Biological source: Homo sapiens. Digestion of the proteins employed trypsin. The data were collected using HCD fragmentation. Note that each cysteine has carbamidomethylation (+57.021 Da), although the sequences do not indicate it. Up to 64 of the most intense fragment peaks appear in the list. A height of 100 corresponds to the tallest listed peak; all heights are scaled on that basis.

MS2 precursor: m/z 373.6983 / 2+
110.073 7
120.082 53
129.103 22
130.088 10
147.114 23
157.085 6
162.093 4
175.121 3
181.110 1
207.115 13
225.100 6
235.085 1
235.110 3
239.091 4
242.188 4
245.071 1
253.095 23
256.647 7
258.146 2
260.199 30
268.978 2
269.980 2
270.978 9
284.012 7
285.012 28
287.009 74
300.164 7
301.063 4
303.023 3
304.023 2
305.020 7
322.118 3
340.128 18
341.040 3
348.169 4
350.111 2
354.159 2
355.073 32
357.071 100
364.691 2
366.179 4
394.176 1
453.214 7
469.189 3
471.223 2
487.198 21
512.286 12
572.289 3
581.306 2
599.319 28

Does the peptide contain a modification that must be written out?
No, there is none to report.

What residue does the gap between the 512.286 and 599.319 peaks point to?
The gap comes to 87.033. The residue that fits is serine (S), residue mass 87.032.

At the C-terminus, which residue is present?
Lysine (K)

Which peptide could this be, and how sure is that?
FSHDLK - 0.90

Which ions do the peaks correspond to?
120.082 imm(F)
260.199 y2
599.319 y5
147.114 y1
129.103 y1-H2O
487.198 b4
340.128 internal SHD
207.115 a2
512.286 y4
130.088 y1-NH3
300.164 y5^2
453.214 internal SHDL
256.647 y4^2
110.073 imm(H)
242.188 y2-H2O
366.179 internal HDL
469.189 b4-H2O
235.110 b2
322.118 internal SHD-H2O
364.691 prec-H2O^2
354.159 b3-H2O
581.306 y5-H2O

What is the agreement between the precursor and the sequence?
Error in ppm: +8.2 (calculated m/z 373.6952).

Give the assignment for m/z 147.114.
m/z: 147.114 | Ion: y1 | Description: the last residue (K), charge 1+